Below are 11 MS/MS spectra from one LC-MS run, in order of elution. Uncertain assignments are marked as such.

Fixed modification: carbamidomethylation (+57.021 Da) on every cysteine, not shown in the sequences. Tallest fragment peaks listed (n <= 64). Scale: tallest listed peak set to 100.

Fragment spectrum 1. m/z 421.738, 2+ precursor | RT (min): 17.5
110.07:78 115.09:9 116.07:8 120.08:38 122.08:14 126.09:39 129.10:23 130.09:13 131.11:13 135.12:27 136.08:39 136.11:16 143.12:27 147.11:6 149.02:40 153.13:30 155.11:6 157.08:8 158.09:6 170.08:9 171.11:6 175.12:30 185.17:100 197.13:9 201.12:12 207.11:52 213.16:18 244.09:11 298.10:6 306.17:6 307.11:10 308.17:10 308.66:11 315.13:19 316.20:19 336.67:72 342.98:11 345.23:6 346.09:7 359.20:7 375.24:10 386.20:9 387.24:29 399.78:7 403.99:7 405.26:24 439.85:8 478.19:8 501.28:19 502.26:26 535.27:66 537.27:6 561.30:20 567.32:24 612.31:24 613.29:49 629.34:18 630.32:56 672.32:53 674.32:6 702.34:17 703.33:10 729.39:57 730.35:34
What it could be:
#1 IVQDAYK(+6.02) - 0.99
Matched peaks:
m/z 153.13: y1 +K(+6.02)
m/z 316.20: y2 +Y
m/z 387.24: y3 +A
m/z 502.26: y4 +D
m/z 630.32: y5 +Q
m/z 729.39: y6 +V
m/z 213.16: b2 +IV
m/z 135.12: y1-H2O
m/z 136.11: y1-NH3
m/z 612.31: y5-H2O
m/z 613.29: y5-NH3
m/z 185.17: a2
m/z 315.13: QDA internal
m/z 136.08: immonium Y

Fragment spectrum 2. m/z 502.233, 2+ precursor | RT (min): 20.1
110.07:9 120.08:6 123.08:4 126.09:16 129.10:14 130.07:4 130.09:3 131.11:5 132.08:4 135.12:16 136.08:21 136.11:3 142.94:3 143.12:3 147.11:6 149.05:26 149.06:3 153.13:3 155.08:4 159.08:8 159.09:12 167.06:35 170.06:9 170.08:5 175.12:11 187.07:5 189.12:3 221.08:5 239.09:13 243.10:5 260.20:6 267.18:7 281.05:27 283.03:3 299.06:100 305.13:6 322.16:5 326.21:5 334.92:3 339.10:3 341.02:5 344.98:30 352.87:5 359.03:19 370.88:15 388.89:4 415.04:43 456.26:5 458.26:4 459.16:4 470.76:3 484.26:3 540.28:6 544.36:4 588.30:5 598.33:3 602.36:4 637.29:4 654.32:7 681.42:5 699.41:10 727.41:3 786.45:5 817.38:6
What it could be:
#1 WYNGTDNK(+6.02) - 0.90
Matched peaks:
m/z 153.13: y1 +K(+6.02)
m/z 267.18: y2 +N
m/z 540.28: y5 +GTD
m/z 654.32: y6 +N
m/z 817.38: y7 +Y
m/z 135.12: y1-H2O
m/z 136.11: y1-NH3
m/z 637.29: y6-NH3
m/z 322.16: a2
m/z 136.08: immonium Y
m/z 159.09: immonium W

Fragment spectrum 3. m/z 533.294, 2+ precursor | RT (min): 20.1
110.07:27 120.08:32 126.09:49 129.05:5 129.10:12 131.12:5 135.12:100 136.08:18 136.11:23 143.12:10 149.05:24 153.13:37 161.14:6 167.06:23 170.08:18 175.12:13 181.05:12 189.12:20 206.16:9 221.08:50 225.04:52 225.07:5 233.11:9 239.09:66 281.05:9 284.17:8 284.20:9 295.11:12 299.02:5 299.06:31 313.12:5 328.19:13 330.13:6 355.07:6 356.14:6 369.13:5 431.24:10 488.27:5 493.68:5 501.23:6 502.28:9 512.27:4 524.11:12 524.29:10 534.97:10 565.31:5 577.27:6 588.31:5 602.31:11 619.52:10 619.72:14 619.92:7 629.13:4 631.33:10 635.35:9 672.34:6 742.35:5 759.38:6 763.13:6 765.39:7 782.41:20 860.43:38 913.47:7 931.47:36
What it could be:
#1 K(+6.02)ATQEAFMK(+6.02) - 0.99
Matched peaks:
m/z 153.13: y1 +K(+6.02)
m/z 284.17: y2 +M
m/z 431.24: y3 +F
m/z 502.28: y4 +A
m/z 631.33: y5 +E
m/z 759.38: y6 +Q
m/z 860.43: y7 +T
m/z 931.47: y8 +A
m/z 206.16: b2 +K(+6.02)A
m/z 635.35: b6
m/z 782.41: b7 +F
m/z 913.47: b8 +M
m/z 135.12: y1-H2O
m/z 136.11: y1-NH3
m/z 742.35: y6-NH3
m/z 765.39: b7-NH3
m/z 524.29: p-H2O++
m/z 120.08: immonium F

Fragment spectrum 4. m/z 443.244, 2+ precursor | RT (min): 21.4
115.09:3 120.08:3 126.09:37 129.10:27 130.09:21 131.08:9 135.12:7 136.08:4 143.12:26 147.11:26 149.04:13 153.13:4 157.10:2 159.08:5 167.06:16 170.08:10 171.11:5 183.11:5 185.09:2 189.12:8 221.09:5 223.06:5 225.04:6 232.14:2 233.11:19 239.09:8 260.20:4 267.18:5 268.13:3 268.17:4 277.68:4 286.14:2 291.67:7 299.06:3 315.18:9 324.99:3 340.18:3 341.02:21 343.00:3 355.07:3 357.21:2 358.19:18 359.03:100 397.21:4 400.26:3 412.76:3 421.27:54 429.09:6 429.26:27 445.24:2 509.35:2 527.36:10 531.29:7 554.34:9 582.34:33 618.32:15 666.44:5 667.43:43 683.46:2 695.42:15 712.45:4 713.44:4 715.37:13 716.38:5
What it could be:
#1 GLPSTYNK(+6.02) - 0.65
#2 another sequence or form - 0.35
Matched peaks:
m/z 153.13: y1 +K(+6.02)
m/z 267.18: y2 +N
m/z 531.29: y4 +TY
m/z 618.32: y5 +S
m/z 715.37: y6 +P
m/z 358.19: y6++
m/z 171.11: b2 +GL
m/z 268.17: b3 +P
m/z 135.12: y1-H2O
m/z 143.12: a2
m/z 136.08: immonium Y

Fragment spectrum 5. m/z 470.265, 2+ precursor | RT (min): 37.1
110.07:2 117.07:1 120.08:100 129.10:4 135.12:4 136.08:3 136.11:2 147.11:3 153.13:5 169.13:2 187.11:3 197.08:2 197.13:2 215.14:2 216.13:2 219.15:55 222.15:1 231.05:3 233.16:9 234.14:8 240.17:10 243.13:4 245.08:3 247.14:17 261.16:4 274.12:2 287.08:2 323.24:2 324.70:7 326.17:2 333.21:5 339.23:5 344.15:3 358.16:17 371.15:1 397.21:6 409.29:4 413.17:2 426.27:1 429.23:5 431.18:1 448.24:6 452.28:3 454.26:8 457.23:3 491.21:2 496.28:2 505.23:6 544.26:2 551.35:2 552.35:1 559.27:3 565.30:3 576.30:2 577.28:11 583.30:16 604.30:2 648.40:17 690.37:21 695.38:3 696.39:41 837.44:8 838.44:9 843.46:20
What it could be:
#1 GSFPVEAVK(+6.02) - 0.75
#2 another sequence or form - 0.25
Matched peaks:
m/z 153.13: y1 +K(+6.02)
m/z 323.24: y3 +AV
m/z 452.28: y4 +E
m/z 551.35: y5 +V
m/z 648.40: y6 +P
m/z 324.70: y6++
m/z 135.12: y1-H2O
m/z 136.11: y1-NH3
m/z 274.12: b3-H2O
m/z 117.07: a2
m/z 326.17: PVE internal
m/z 397.21: PVEA internal
m/z 496.28: PVEAV internal
m/z 120.08: immonium F

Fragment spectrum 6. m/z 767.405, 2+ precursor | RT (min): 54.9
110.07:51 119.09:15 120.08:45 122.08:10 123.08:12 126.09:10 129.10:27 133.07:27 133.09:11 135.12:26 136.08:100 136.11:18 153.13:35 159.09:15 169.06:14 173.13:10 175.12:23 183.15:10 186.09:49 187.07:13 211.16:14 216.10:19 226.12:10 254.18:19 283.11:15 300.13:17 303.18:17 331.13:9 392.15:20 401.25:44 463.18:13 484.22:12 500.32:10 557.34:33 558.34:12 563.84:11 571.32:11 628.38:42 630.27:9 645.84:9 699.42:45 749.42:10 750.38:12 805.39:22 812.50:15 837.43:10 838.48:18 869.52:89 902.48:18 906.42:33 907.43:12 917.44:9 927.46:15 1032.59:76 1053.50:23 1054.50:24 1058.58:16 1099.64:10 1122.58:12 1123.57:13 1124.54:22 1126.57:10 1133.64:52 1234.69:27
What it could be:
#1 ANNTTYGLAAGVFTK(+6.02) - 0.99
Matched peaks:
m/z 153.13: y1 +K(+6.02)
m/z 254.18: y2 +T
m/z 401.25: y3 +F
m/z 500.32: y4 +V
m/z 557.34: y5 +G
m/z 628.38: y6 +A
m/z 699.42: y7 +A
m/z 812.50: y8 +L
m/z 869.52: y9 +G
m/z 1032.59: y10 +Y
m/z 1133.64: y11 +T
m/z 1234.69: y12 +T
m/z 186.09: b2 +AN
m/z 300.13: b3 +N
m/z 135.12: y1-H2O
m/z 136.11: y1-NH3
m/z 169.06: b2-NH3
m/z 283.11: b3-NH3
m/z 484.22: b5-H2O
m/z 216.10: NT internal
m/z 120.08: immonium F
m/z 136.08: immonium Y

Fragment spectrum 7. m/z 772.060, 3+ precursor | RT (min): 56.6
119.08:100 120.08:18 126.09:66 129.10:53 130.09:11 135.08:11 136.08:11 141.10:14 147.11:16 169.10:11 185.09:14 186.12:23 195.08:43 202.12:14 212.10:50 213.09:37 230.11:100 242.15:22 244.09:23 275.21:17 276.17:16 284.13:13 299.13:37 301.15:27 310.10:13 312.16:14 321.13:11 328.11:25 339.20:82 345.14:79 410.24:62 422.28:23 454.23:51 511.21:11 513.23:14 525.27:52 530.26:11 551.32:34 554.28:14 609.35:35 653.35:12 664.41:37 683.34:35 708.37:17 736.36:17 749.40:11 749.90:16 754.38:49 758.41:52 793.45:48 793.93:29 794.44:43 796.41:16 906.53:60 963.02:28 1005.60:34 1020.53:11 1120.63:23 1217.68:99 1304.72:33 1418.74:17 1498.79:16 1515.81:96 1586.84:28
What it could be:
#1 TQDPAK(+86.00)APNSPDVLEIEFKK selected as M+1 - 0.90
Matched peaks:
m/z 147.11: y1 +K
m/z 275.21: y2 +K
m/z 422.28: y3 +F
m/z 551.32: y4 +E
m/z 664.41: y5 +I
m/z 793.45: y6 +E
m/z 906.53: y7 +L
m/z 1005.60: y8 +V
m/z 1120.63: y9 +D
m/z 1217.68: y10 +P
m/z 609.35: y10++
m/z 1304.72: y11 +S
m/z 1418.74: y12 +N
m/z 1515.81: y13 +P
m/z 758.41: y13++
m/z 1586.84: y14 +A
m/z 793.93: y14++
m/z 230.11: b2 +TQ
m/z 345.14: b3 +D
m/z 513.23: b5 +PA
m/z 129.10: y1-H2O
m/z 130.09: y1-NH3
m/z 1498.79: y13-NH3
m/z 749.40: y13-H2O++
m/z 749.90: y13-NH3++
m/z 212.10: b2-H2O
m/z 213.09: b2-NH3
m/z 328.11: b3-NH3
m/z 202.12: a2
m/z 141.10: PA-CO internal
m/z 169.10: PA internal
m/z 185.09: SP internal
m/z 244.09: QD internal
m/z 276.17: FK internal
m/z 284.13: DPA internal
m/z 299.13: PNS internal
m/z 312.16: PDV internal
m/z 454.23: PAK(+86.00)A internal
m/z 554.28: PDVLE internal
m/z 120.08: immonium F

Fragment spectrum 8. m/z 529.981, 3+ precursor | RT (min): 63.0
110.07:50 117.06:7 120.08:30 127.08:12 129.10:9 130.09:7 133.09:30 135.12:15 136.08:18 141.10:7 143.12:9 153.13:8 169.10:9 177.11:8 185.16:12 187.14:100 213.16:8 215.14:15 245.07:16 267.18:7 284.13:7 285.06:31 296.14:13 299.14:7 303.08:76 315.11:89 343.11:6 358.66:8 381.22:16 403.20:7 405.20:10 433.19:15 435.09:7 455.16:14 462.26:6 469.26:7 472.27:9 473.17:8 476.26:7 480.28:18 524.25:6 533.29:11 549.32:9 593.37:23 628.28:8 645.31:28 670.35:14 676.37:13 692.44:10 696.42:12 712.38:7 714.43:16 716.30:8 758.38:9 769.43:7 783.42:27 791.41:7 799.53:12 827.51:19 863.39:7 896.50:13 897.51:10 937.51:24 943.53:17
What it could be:
#1 GLQHLYALVLVNNK(+6.02) - 0.99
Matched peaks:
m/z 153.13: y1 +K(+6.02)
m/z 267.18: y2 +N
m/z 381.22: y3 +N
m/z 480.28: y4 +V
m/z 593.37: y5 +L
m/z 692.44: y6 +V
m/z 549.32: b5
m/z 712.38: b6 +Y
m/z 783.42: b7 +A
m/z 896.50: b8 +L
m/z 135.12: y1-H2O
m/z 143.12: a2
m/z 110.07: immonium H
m/z 136.08: immonium Y

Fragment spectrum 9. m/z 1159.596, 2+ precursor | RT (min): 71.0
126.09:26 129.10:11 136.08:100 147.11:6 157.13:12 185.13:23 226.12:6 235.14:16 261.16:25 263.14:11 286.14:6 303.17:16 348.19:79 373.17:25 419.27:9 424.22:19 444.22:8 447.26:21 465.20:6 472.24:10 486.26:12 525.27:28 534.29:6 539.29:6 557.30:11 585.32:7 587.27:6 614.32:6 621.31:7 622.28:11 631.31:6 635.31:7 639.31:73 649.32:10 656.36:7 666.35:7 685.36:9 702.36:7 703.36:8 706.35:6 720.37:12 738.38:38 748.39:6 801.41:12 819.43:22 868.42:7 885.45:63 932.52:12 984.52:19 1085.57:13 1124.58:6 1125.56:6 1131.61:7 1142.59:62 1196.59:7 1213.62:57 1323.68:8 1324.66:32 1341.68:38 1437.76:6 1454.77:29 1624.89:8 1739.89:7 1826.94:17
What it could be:
#1 ALYVSDK(+86.00)LQAGTVFVNTYNK selected as M+1 - 0.90
Matched peaks:
m/z 147.11: y1 +K
m/z 261.16: y2 +N
m/z 424.22: y3 +Y
m/z 525.27: y4 +T
m/z 639.31: y5 +N
m/z 738.38: y6 +V
m/z 885.45: y7 +F
m/z 984.52: y8 +V
m/z 1085.57: y9 +T
m/z 1142.59: y10 +G
m/z 1213.62: y11 +A
m/z 1341.68: y12 +Q
m/z 1454.77: y13 +L
m/z 185.13: b2 +AL
m/z 348.19: b3 +Y
m/z 447.26: b4 +V
m/z 534.29: b5 +S
m/z 649.32: b6 +D
m/z 129.10: y1-H2O
m/z 621.31: y5-H2O
m/z 622.28: y5-NH3
m/z 720.37: y6-H2O
m/z 868.42: y7-NH3
m/z 1124.58: y10-H2O
m/z 1125.56: y10-NH3
m/z 1196.59: y11-NH3
m/z 1323.68: y12-H2O
m/z 1324.66: y12-NH3
m/z 1437.76: y13-NH3
m/z 631.31: b6-H2O
m/z 157.13: a2
m/z 419.27: a4
m/z 235.14: YV-CO internal
m/z 263.14: YV internal
m/z 465.20: YVSD internal
m/z 136.08: immonium Y

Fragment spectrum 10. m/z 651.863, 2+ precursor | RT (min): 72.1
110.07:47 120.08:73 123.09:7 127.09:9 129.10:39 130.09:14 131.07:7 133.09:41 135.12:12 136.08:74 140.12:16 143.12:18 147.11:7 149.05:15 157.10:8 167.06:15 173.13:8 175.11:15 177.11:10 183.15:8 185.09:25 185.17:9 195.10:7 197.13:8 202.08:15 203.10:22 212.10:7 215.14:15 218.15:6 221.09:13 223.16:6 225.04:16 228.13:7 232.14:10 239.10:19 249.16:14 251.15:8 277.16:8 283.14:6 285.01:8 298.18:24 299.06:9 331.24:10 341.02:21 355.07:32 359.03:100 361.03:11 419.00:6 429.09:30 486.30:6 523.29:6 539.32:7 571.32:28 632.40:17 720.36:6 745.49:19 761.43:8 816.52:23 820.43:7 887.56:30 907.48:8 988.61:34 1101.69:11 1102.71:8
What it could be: unknown

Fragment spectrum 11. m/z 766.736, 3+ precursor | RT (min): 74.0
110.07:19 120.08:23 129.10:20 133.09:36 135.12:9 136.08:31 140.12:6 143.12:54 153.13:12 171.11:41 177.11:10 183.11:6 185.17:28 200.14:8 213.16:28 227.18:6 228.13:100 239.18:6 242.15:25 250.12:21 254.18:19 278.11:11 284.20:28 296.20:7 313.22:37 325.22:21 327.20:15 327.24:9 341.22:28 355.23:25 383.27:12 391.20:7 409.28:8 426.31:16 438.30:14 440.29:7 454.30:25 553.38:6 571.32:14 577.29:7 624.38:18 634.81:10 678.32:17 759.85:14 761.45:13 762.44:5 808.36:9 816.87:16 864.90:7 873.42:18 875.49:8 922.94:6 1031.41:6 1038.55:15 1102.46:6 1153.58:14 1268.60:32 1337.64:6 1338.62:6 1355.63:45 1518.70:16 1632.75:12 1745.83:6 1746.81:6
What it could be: no confident match

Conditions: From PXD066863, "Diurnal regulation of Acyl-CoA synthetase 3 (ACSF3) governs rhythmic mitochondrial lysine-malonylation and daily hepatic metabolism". Material from Mus musculus was analysed. Conditions of this sample: material: liver; genotype: Acsf3 knockdown (sh-Acsf3); time: 21 hour; extract: anti-malonyl-lysine antibody enrichment; spike-in: heavy SILAC liver reference mix. Enzyme used for proteolysis: trypsin. Fragment spectra were generated by HCD and measured on Orbitrap Exploris 480.